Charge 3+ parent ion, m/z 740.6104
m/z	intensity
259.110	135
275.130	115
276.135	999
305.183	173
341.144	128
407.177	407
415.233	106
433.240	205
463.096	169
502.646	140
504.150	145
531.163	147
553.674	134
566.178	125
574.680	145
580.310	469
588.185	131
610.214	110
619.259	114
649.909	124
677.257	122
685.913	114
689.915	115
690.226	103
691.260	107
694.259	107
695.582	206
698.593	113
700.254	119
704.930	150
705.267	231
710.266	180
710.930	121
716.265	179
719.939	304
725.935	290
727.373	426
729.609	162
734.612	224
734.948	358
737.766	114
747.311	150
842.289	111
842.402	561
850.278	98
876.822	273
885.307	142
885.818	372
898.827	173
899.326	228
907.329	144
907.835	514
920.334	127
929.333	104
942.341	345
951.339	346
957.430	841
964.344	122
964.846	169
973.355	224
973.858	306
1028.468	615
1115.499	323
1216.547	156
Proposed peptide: none found

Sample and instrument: Taxon: Homo sapiens. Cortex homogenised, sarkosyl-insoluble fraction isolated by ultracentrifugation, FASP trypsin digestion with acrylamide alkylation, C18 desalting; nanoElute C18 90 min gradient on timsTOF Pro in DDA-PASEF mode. Conditions of this sample: material: cerebral cortex; clinical group: chronic traumatic encephalopathy; extract: sarkosyl-insoluble fraction. Enzyme used for proteolysis: trypsin. Instrument for these spectra: timsTOF Pro.